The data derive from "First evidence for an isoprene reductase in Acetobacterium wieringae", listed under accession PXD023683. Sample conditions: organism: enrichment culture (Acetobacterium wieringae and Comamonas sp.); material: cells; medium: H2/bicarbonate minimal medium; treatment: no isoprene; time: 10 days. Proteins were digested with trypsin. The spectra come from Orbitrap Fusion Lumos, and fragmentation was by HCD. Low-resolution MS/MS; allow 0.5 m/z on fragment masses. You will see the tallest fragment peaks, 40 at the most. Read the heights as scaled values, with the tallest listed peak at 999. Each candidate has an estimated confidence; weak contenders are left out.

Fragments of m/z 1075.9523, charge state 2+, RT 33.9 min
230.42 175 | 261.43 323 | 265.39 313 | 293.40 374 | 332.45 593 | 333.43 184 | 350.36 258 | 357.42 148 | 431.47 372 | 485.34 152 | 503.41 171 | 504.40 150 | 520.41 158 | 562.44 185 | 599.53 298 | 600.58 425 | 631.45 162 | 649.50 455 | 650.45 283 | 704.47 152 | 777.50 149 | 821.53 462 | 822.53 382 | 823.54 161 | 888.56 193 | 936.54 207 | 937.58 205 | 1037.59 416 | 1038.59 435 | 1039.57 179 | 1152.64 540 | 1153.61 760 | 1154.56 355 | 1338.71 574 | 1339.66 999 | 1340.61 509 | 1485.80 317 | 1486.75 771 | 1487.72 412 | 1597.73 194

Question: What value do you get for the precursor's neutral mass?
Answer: That works out to 2149.890 Da: (m/z − 1.00728) × 2.

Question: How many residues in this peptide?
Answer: Length: 19 residues.

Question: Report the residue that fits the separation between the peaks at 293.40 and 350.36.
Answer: The observed gap, 56.96, agrees with the residue mass of glycine (G), 57.02.

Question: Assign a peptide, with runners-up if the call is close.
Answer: YEGSTQFWDTDGDSMVANK
Estimated confidence: very high

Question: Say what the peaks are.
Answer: 261.43 -> y2 | 332.45 -> y3 | 431.47 -> y4 | 562.44 -> y5 | 649.50 -> y6 | 821.53 -> y8 | 936.54 -> y9 | 1037.59 -> y10 | 1152.64 -> y11 | 1338.71 -> y12 | 1485.80 -> y13 | 293.40 -> b2 | 350.36 -> b3 | 631.45 -> y6-H2O | 520.41 -> b5-H2O | 265.39 -> a2

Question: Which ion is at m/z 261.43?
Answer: The m/z 261.43 peak is y2, meaning the last 2 residues (NK), charge 1+.

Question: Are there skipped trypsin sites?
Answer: None present.

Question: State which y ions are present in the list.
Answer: y2, y3, y4, y5, y6, y8, y9, y10, y11, y12 and y13.

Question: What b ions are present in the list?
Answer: b2 and b3.